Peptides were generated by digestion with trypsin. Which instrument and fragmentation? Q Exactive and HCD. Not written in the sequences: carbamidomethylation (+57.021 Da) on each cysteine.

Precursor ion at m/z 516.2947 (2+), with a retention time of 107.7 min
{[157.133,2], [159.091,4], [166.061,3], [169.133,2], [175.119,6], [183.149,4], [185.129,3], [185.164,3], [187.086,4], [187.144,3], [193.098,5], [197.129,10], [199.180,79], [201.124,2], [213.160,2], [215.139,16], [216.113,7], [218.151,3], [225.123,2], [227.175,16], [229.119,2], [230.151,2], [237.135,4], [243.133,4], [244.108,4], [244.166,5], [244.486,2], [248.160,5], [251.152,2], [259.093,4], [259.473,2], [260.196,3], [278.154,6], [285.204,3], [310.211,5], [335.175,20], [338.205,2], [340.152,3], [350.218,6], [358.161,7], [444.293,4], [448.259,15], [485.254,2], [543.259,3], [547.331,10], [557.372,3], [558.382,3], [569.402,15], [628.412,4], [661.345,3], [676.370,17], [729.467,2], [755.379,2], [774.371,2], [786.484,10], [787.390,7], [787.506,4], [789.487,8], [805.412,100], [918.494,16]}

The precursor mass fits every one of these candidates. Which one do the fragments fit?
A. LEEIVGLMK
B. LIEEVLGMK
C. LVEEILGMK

Choice B (LIEEVLGMK).

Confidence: confident
Peak identities: [(278.154, "y2"), (335.175, "y3"), (448.259, "y4"), (547.331, "y5"), (676.370, "y6"), (805.412, "y7"), (918.494, "y8"), (227.175, "b2"), (338.205, "b3-H2O"), (199.180, "a2"), (185.164, "internal VL-CO"), (201.124, "internal EV-CO"), (213.160, "internal VL"), (215.139, "internal IE-CO"), (225.123, "internal IE-H2O"), (229.119, "internal EV"), (243.133, "internal IE"), (259.093, "internal EE"), (340.152, "internal EEV-H2O"), (358.161, "internal EEV")]